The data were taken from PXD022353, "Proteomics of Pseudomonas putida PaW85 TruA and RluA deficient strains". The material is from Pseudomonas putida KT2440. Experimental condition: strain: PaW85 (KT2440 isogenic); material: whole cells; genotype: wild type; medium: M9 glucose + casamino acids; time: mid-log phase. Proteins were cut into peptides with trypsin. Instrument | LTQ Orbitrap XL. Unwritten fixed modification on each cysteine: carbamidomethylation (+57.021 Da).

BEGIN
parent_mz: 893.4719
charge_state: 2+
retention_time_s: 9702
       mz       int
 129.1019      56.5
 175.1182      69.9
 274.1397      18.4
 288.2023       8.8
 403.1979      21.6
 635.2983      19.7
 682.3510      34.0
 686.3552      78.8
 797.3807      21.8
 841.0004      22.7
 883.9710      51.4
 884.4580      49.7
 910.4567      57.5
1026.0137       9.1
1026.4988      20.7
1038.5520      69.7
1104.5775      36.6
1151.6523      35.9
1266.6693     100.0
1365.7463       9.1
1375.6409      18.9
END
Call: TATFVDIKIDSYGISR
ID confidence: 99%
Modifications: none; Chemical formula: C80H128N20O26; Calculated mass: 1784.9309 Da; Explained intensity: 67%; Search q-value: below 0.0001; Protein: Uncharacterized protein (PP_5643, A0A140FWJ5); Protein's organism: Pseudomonas putida; Measured neutral mass: 1784.929 Da; Residues whose order the peaks leave open: T1-T3, S11-S15
Peak assignments: y1 (175.1182), b3 (274.1397), b4-18 (403.1979), b6 (635.2983), y6 (682.3510), y7 (797.3807), prec-18^2+ (884.4580), y8 (910.4567), y9 (1038.5520), b10 (1104.5775), y10 (1151.6523), y11 (1266.6693), y12 (1365.7463)